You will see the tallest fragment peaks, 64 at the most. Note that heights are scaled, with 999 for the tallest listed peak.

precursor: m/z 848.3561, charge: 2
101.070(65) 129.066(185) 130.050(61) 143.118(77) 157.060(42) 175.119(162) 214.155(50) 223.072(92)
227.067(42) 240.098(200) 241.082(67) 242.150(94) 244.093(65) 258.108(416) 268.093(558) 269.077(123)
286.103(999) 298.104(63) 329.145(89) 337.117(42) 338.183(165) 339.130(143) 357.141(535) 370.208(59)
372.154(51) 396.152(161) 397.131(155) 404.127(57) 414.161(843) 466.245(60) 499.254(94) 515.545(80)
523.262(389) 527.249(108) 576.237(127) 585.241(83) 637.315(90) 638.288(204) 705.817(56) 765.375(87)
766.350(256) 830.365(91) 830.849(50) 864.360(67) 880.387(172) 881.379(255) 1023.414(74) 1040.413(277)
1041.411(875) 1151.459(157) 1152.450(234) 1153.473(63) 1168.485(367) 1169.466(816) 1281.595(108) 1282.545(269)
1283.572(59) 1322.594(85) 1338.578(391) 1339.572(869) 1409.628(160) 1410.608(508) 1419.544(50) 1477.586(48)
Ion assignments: b9-H2O 1041.411 | internal-EAG 258.108 | y11 1338.578 | y4 523.262 | y9 1168.485 | y8 1040.413 | b6-H2O 638.288 | internal-EAG-H2O 240.098 | y7 880.387 | y2 338.183 | y1 175.119 | y12 1409.628 | y9-NH3 1151.459 | y9-NH3²⁺ 576.237 | internal-AGL 242.150 | y5 637.315 | y6 765.375 | y8-NH3 1023.414 | immonium Q 101.070 | y3 466.245 | internal-AGLQ 370.208 | internal-QC(+57.02)D 404.127
Ranking: {"(+43.01)-NEAGLQC(+57.02)DQNGQYR": "99%"}
Mods: carbamylation on the N-terminus and carbamidomethylation on C7 | Elemental formula: C66H102N24O27S | Monoisotopic mass: 1694.7067 Da | Matched intensity: 35% | Source protein: Thyroglobulin (TG, P01266) | Species: Homo sapiens | Precursor neutral mass: 1694.698 Da | Order taken from the database: N1-E2, G4-L5

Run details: The sample was obtained from Homo sapiens. Proteins were digested with trypsin. Fragmentation: HCD.